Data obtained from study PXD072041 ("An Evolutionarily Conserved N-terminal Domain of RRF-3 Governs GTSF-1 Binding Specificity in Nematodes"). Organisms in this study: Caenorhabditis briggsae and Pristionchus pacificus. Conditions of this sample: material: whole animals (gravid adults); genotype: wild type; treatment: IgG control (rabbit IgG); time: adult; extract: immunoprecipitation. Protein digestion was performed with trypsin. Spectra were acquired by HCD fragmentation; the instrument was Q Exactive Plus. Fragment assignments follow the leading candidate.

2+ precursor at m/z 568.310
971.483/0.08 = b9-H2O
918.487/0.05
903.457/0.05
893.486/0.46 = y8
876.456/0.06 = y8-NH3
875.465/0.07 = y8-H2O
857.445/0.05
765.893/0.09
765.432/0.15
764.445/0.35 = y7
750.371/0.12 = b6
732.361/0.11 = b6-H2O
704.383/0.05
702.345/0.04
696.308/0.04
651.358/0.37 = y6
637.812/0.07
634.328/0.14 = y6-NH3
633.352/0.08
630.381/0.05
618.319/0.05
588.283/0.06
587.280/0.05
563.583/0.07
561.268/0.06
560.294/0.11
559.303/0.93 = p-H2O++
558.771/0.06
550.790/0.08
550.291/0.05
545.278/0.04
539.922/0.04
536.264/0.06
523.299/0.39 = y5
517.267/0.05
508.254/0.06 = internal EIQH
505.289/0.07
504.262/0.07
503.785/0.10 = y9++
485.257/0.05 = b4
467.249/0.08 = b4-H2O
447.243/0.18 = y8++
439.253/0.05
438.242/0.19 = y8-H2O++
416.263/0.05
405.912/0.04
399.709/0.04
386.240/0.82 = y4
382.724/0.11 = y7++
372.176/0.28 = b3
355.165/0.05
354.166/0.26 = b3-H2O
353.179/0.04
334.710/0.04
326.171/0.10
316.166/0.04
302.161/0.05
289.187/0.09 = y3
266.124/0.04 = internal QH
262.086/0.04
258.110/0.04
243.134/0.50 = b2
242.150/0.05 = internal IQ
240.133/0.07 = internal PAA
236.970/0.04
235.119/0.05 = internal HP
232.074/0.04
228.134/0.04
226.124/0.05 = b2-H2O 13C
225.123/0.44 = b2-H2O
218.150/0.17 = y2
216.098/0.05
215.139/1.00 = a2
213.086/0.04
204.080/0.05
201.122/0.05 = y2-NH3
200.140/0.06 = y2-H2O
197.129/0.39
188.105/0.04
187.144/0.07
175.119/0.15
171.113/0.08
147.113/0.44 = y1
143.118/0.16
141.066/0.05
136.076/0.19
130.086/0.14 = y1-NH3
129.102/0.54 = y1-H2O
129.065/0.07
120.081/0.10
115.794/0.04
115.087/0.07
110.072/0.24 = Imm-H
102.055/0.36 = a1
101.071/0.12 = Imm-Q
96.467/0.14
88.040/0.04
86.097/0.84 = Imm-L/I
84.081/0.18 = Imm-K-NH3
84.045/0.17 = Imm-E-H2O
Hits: {"ELEIQHPAAK": 0.99}
Chemical formula: C50H82N14O16
Calculated mass: 1134.6033 Da
Share of listed intensity explained: 72%
Residues the ladder does not order: none